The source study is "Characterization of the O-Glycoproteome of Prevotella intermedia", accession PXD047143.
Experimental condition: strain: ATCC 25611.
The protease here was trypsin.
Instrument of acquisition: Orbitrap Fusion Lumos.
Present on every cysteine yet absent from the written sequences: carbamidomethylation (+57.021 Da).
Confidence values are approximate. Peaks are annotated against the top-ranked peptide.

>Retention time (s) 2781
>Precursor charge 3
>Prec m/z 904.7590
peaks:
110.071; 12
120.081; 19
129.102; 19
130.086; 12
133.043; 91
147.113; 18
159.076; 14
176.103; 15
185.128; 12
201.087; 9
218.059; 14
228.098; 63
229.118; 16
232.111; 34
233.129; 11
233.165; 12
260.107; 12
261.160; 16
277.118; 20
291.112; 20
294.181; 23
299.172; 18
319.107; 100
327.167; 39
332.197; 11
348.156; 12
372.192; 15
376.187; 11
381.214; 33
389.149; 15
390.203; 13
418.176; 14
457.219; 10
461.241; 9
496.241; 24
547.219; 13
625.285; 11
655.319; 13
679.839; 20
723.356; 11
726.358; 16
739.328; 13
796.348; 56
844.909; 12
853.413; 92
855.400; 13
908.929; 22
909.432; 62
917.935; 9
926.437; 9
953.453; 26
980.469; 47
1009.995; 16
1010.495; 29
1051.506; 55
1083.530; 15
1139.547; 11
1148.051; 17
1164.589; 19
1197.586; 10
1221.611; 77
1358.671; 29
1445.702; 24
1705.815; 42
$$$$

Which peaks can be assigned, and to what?
y1 +K at 147.113, y2 +F at 294.181, y3 +S at 381.214, y4 +D at 496.241, y5 +E at 625.285, y6 +N at 739.328, y7 +G at 796.348, y8 +L at 909.432, y9 +A at 980.469, y10 +A at 1051.506, y11 +L at 1164.589, y12 +G at 1221.611, y13 +H at 1358.671, y13 2+ at 679.839, y14 +S at 1445.702, y14 2+ at 723.356, y16 +PY at 1705.815, y16 2+ at 853.413, y17 2+ +E at 917.935, y18 2+ +A at 953.453, y19 2+ +L at 1009.995, y20 2+ +F at 1083.530, y21 2+ +E at 1148.051, y22 2+ +V at 1197.586, b2 +TG at 159.076, b3 +C at 319.107, b4 +V at 418.176, b5 +E at 547.219, y1-H2O at 129.102, y1-NH3 at 130.086, y17-H2O 2+ at 908.929, y21-NH3 2+ at 1139.547, a3 at 291.112, internal LA at 185.128, internal AE at 201.087, internal GC at 218.059, internal VE at 229.118, internal CV-CO at 232.111, internal FL-CO at 233.165, internal CV at 260.107, internal FL at 261.160, internal EF at 277.118, internal FLA at 332.197, internal PYS at 348.156, internal EFL-H2O at 372.192, internal VEF at 376.187, internal CVE at 389.149, internal EFL at 390.203, internal EFLA at 461.241, internal PYSHGL at 655.319, Imm-H at 110.071, Imm-F at 120.081, Imm-C(cam) at 133.043, y19 2+ 13C at 1010.495

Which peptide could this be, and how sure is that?
TGCVEFLAEPYSHGLAALGNEDSFK, probability 99%

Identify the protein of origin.
Alpha-amylase (CTM62_02540, A0A2D3L571), residues 97 to 121 (other genes whose proteins hold it: 12).

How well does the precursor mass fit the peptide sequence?
The theoretical value, m/z 904.7585, yields a relative error of +0.5 ppm.

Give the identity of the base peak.
The identity of the m/z 319.107 peak is b3: the first 3 residues (TGC), charge 1+.